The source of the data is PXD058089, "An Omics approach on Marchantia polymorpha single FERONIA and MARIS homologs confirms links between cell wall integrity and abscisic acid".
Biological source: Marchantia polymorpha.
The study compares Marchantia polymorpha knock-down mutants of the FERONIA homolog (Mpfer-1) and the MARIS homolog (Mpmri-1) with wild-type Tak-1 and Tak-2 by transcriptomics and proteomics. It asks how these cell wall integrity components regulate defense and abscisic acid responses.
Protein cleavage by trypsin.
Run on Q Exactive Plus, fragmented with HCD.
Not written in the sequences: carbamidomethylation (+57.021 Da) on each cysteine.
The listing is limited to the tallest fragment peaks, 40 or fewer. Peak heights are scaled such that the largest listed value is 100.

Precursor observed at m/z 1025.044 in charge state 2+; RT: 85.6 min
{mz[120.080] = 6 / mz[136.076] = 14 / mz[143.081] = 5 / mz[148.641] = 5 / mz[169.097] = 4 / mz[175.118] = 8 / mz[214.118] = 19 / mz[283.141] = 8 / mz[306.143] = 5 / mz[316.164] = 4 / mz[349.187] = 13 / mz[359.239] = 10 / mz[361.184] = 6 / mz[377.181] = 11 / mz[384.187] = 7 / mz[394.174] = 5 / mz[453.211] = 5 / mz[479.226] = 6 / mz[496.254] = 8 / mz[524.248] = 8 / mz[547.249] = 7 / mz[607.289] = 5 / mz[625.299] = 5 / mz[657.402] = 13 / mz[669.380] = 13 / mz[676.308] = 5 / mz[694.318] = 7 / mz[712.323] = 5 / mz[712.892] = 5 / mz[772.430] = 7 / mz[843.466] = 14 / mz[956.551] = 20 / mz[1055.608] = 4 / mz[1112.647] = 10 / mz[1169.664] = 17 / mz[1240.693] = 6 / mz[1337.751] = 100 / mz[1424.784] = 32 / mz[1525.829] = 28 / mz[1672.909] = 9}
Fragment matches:
120.080	immonium F
136.076	immonium Y
143.081	b2
169.097	internal PA
175.118	y1
214.118	b3
283.141	internal PAGG
306.143	internal AAY
349.187	a4
359.239	y3
377.181	b4
453.211	internal AAYF
496.254	a5
524.248	b5
607.289	b6-18
625.299	b6
657.402	y6
669.380	y14(2+)
694.318	b7-18
712.323	b7
712.892	y15(2+)
772.430	y7
843.466	y8
956.551	y9
1112.647	y11
1169.664	y12
1240.693	y13
1337.751	y14
1424.784	y15
1525.829	y16
1672.909	y17
Match: AAAYFTSPAGGVIADNAIALR (99%)
Modified residues: none | Chemical formula: C92H145N25O28 | Calculated mass: 2048.0691 Da | Explained intensity: 89% | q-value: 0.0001 | Protein match: HTH La-type RNA-binding domain-containing protein (AXG93_3932s1120, A0A176VHF9) | Residues: 474-494 | Protein's organism: Marchantia polymorpha